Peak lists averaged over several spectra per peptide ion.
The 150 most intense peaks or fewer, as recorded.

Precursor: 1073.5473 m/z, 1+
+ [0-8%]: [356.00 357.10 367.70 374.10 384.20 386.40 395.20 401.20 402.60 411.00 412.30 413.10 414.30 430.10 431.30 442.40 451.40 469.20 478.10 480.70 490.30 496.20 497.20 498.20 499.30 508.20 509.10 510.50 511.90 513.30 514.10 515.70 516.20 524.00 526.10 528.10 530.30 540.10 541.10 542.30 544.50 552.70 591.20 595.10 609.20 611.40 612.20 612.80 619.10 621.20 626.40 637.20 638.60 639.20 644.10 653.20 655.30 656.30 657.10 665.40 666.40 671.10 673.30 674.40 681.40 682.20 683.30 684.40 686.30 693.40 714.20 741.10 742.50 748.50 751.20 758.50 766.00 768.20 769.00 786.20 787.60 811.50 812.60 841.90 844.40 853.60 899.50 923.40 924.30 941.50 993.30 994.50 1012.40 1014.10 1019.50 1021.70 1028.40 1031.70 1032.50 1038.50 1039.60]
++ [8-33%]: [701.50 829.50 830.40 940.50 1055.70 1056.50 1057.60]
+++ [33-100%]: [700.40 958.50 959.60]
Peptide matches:
* DEEGLEIIR: 99%
Elemental formula: C45H76N12O18
Explained intensity: 77%
Backbone bonds with an ion: 4 of 8
From protein: Threonine--tRNA ligase (thrS, P0A8M3)
Location: 64-72
Protein's organism: Escherichia coli
Order taken from the database: G4-E6, I7-R9
Explained peaks: b6-H2O at 655.30, b6-H2O+i at 656.30, b6 at 673.30, b6+i at 674.40, y6 at 700.40, y6+i at 701.50, b7-H2O at 768.20, y7 at 829.50, y7+i at 830.40, y8-H2O at 940.50, y8-H2O+i at 941.50, y8 at 958.50, y8+i at 959.60, p-H2O at 1055.70, p-NH3 at 1056.50

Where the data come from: Sample source (organism): Escherichia coli. Frag. method: CID. MS2 resolution: low (0.5 m/z tolerance).